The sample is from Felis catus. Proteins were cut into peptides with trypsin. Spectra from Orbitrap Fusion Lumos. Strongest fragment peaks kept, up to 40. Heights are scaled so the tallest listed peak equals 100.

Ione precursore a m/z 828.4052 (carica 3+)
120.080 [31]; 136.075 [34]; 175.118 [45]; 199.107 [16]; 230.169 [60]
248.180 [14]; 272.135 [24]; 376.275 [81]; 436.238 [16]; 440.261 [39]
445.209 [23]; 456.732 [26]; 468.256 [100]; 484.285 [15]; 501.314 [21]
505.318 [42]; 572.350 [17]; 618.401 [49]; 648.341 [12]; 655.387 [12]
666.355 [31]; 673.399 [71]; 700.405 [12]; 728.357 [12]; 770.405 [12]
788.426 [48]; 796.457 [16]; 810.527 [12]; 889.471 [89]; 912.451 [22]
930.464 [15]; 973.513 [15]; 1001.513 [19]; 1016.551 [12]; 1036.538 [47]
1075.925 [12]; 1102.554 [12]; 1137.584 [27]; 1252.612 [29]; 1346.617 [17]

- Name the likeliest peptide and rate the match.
  RDPVPTYTATEDTFTDTANLVR (confident)

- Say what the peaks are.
  175.118: y1, 501.314: y4, 572.350: y5, 673.399: y6, 788.426: y7, 889.471: y8, 1036.538: y9, 1137.584: y10, 1252.612: y11, 272.135: b2, 468.256: b4, 666.355: b6, 930.464: b8, 1102.554: b10, 1346.617: b12, 484.285: y4-NH3, 655.387: y6-H2O, 436.238: y8-H2O^2, 648.341: b6-H2O, 912.451: b8-H2O, 456.732: b8-H2O^2, 440.261: a4, 199.107: internal-PT, 120.080: F immonium, 136.075: Y immonium

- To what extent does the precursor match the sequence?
  Theoretical m/z = 828.4065, thus error = -1.5 ppm.